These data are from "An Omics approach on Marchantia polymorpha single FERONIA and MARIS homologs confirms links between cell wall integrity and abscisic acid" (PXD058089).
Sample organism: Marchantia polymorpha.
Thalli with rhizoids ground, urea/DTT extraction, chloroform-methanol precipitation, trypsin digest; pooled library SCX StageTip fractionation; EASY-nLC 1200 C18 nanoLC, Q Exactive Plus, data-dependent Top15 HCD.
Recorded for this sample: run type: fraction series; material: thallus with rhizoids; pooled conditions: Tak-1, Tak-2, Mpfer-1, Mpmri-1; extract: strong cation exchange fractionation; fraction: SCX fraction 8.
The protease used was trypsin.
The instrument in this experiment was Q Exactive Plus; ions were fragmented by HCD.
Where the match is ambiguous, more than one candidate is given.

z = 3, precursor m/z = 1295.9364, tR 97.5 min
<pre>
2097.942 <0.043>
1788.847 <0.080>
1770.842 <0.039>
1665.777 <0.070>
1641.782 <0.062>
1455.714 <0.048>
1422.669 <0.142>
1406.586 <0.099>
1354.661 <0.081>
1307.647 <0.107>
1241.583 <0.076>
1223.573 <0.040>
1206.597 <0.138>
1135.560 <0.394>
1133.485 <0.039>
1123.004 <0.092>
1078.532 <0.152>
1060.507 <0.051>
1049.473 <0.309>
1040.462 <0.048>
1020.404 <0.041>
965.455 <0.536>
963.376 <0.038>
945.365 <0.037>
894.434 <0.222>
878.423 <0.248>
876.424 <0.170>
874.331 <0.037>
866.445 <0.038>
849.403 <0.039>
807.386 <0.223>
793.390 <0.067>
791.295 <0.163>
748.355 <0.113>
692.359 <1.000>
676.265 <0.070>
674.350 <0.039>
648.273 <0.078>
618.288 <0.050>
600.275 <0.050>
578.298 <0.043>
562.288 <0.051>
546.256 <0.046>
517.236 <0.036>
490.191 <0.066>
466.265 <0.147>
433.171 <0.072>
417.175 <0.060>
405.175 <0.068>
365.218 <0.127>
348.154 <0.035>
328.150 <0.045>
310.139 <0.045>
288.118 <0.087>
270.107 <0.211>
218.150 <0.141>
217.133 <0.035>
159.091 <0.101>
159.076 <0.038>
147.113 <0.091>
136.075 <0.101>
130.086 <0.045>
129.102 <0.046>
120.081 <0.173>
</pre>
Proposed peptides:
#1 YLGPFSGATPSYLTGEFPGDYGWDTAGLSADPETFAK - 0.99
Elemental formula: C180H249N39O58; Theoretical neutral mass: 3884.7734 Da; Precursor mass error: +3.6 ppm; Explained intensity: 84%; Bond coverage: 21 of 36; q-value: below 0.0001; Observed mass: 3884.787 Da; Residues whose order the peaks leave open: Y1-F5, S6-A8, P10-Y12, G15-E16, P18-Y21, G22-W23, G27-L28, P32-E33
Peak annotations: 147.113 y(1)+ +K, 218.150 y(2)+ +A, 365.218 y(3)+ +F, 466.265 y(4)+ +T, 692.359 y(6)+ +PE, 807.386 y(7)+ +D, 878.423 y(8)+ +A, 965.455 y(9)+ +S, 1135.560 y(11)+ +GL, 1206.597 y(12)+ +A, 1307.647 y(13)+ +T, 1422.669 y(14)+ +D, 1665.777 y(16)+ +GW, 2097.942 y(20)+, 1049.473 y(20)++, 1123.004 y(21)++ +F, 578.298 b(5)+, 793.390 b(8)+ +SGA, 894.434 b(9)+ +T, 1241.583 b(12)+ +PSY, 1354.661 b(13)+ +L, 1455.714 b(14)+ +T, 1641.782 b(16)+ +GE, 1788.847 b(17)+ +F, 129.102 y(1)-H2O+, 130.086 y(1)-NH3+, 674.350 y(6)-H2O+, 1040.462 y(20)-H2O++, 876.424 b(9)-H2O+, 1060.507 b(11)-H2O+, 1223.573 b(12)-H2O+, 1770.842 b(17)-H2O+, 866.445 a(9)+, 159.076 TG internal, 270.107 PGD internal, 288.118 TGE internal, 310.139 PET-H2O internal, 328.150 PET internal, 348.154 PSY internal, 417.175 FPGD internal, 433.171 PGDY internal, 490.191 PGDYG internal, 546.256 PETFA internal, 562.288 PSYLT internal, 120.081 F immonium, 136.075 Y immonium, 159.091 W immonium